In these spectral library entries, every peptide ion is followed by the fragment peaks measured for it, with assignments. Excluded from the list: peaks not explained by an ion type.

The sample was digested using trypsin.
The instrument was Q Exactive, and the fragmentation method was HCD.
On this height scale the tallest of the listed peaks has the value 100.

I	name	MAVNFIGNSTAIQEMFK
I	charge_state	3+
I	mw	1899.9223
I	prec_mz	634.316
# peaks
Mz 157.133 Int 31 <int AI-CO> | Mz 171.112 Int 8 <int AV> | Mz 172.071 Int 10 <int GN> | Mz 175.089 Int 76 <a2> | Mz 185.127 Int 7 <int AI> | Mz 202.081 Int 7 <int NS> | Mz 203.084 Int 100 <b2> | Mz 214.117 Int 37 <int VN> |
Mz 233.164 Int 20 <int FI-CO> | Mz 234.122 Int 40 <int NF-CO> | Mz 240.097 Int 8 <int QE-H2O> | Mz 242.148 Int 17 <int IQ> | Mz 258.107 Int 30 <int QE> | Mz 261.088 Int 8 <int EM> | Mz 261.157 Int 9 <int FI> | Mz 262.117 Int 33 <int NF> |
Mz 285.156 Int 31 <int AVN> | Mz 294.179 Int 58 <y2> | Mz 302.151 Int 24 <b3> | Mz 361.184 Int 30 <int VNF> | Mz 371.191 Int 10 <int IQE> | Mz 375.201 Int 22 <int NFI> | Mz 389.145 Int 8 <int QEM> | Mz 416.194 Int 22 <b4> |
Mz 425.220 Int 43 <y3> | Mz 442.227 Int 22 <int AIQE> | Mz 546.233 Int 8 <b5-NH3> | Mz 554.260 Int 46 <y4> | Mz 563.261 Int 40 <b5> | Mz 664.308 Int 11 <y5-H2O> | Mz 665.290 Int 31 <y5-NH3> | Mz 676.344 Int 22 <b6> |
Mz 682.320 Int 67 <y5> | Mz 795.402 Int 81 <y6> | Mz 866.432 Int 72 <y7> | Mz 967.483 Int 26 <y8> | Mz 1054.519 Int 7 <y9> | Mz 1208.559 Int 7 <y11-NH3> | Mz 1225.584 Int 7 <y11>
ID confidence: 99%

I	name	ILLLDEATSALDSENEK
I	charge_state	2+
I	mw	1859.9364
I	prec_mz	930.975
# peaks
Mz 199.179 Int 52 <a2> | Mz 201.086 Int 1 <int EA> | Mz 201.121 Int 2 <int LD-CO> | Mz 227.173 Int 100 <b2> | Mz 229.116 Int 5 <int LD> | Mz 244.091 Int 2 <int EN> | Mz 245.074 Int 6 <int DE> | Mz 258.142 Int 1 <y2-H2O> |
Mz 276.152 Int 2 <y2> | Mz 316.111 Int 9 <int DEA> | Mz 340.257 Int 41 <b3> | Mz 342.199 Int 13 <int LLD> | Mz 358.158 Int 9 <int LDE> | Mz 373.171 Int 4 <y3-NH3> | Mz 390.196 Int 11 <y3> | Mz 425.343 Int 1 <a4> |
Mz 429.192 Int 5 <int LDEA> | Mz 453.341 Int 4 <b4> | Mz 455.280 Int 4 <int LLLD> | Mz 471.241 Int 9 <int LLDE> | Mz 519.234 Int 5 <y4> | Mz 568.366 Int 2 <b5> | Mz 606.268 Int 29 <y5> | Mz 697.406 Int 2 <b6> |
Mz 721.292 Int 20 <y6> | Mz 834.378 Int 15 <y7> | Mz 905.417 Int 19 <y8> | Mz 992.445 Int 25 <y9> | Mz 1075.484 Int 2 <y10-H2O> | Mz 1093.490 Int 36 <y10> | Mz 1146.517 Int 2 <y11-H2O> | Mz 1164.527 Int 27 <y11> |
Mz 1275.562 Int 6 <y12-H2O> | Mz 1293.568 Int 15 <y12> | Mz 1390.598 Int 5 <y13-H2O> | Mz 1408.594 Int 44 <y13> | Mz 1503.658 Int 6 <y14-H2O> | Mz 1521.676 Int 29 <y14> | Mz 1616.760 Int 2 <y15-H2O> | Mz 1634.774 Int 10 <y15>
ID confidence: 99%